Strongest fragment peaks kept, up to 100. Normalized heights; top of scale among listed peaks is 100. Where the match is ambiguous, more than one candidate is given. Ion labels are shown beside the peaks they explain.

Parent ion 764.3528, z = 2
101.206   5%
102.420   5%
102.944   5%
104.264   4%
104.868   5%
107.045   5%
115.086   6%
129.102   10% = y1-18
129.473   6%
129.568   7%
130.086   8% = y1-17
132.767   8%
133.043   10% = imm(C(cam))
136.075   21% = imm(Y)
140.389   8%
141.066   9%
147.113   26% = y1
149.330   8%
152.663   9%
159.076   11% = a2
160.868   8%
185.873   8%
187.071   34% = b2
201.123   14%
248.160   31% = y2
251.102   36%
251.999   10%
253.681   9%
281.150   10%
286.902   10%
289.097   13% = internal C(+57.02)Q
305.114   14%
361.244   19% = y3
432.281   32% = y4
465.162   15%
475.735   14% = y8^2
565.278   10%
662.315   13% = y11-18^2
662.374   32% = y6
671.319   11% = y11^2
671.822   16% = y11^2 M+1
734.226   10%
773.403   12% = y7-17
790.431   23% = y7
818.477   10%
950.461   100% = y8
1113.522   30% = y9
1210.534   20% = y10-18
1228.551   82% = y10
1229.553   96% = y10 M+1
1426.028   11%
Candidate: ADIDYC(+57.02)QTEALTK
Confidence: 99%
Runners-up: none found
Modified residues: carbamidomethylation on C6
Formula: C64H102N16O25S
Explained intensity: 71%
Bond coverage: 10 of 12
Order not shown by the fragments: A1-D2, T8-E9

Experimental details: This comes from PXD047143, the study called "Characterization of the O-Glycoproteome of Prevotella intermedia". Species: Prevotella intermedia ATCC 25611 = DSM 20706. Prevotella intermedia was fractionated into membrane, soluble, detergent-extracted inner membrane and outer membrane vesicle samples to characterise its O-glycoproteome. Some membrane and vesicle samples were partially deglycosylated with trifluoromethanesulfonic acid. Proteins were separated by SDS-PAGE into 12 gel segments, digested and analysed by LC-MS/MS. Protease used: trypsin. Instrument used: Orbitrap Fusion Lumos.